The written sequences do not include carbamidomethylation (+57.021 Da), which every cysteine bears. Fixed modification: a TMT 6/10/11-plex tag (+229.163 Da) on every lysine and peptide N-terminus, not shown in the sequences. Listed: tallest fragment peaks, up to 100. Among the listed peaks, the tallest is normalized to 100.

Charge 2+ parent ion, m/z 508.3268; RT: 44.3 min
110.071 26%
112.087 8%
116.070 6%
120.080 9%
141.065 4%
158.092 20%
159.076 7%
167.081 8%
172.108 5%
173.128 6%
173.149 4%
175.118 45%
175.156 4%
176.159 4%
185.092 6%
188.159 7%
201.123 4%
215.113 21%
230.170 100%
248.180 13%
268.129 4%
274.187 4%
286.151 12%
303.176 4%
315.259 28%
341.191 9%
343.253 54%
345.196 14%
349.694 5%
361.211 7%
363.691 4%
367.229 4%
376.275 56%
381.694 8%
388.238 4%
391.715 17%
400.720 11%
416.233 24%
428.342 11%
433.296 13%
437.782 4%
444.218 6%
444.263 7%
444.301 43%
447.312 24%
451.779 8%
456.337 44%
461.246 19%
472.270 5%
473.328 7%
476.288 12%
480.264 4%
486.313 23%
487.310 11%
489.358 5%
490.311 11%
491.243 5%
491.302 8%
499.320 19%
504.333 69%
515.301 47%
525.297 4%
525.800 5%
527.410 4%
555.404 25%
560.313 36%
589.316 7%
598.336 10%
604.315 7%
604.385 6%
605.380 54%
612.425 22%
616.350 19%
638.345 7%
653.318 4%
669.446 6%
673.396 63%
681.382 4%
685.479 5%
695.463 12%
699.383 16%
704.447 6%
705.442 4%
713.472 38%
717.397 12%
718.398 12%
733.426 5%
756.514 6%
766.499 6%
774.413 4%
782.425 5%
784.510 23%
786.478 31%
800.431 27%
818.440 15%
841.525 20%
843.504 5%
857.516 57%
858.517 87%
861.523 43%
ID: LIVGTAGR, 99%
Formula: C42[13C]4H83N12[15N]O12 | Error: +0.2 ppm | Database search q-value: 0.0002 | Taxon: Felis catus | Order taken from the database: none
Fragment ions: y1+ 175.118 | y3+ 303.176 | y5+ 461.246 | y6+ 560.313 | y7+ 673.396 | b1+ 343.253 | b2+ 456.337 | b3+ 555.404 | b4+ 612.425 | b5+ 713.472 | b6+ 784.510 | b7+ 841.525 | y1-NH3+ 158.092 | y2-NH3+ 215.113 | y3-NH3+ 286.151 | y5-NH3+ 444.218 | b5-H2O+ 695.463 | b6-H2O+ 766.499 | a1+ 315.259 | a2+ 428.342 | a3+ 527.410 | a5+ 685.479 | a6+ 756.514 | p-H2O++ 499.320 | imm. R-NH3 112.087 | whole tag 230.170

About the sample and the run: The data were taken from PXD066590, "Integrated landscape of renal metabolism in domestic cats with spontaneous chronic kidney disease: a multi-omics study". The sample comes from Felis catus. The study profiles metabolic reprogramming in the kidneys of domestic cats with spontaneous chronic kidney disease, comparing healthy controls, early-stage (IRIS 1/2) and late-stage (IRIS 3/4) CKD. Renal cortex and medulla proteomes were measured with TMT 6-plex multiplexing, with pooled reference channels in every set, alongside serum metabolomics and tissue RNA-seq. The proteins underwent trypsin digestion. MS/MS acquired on Orbitrap Fusion Lumos.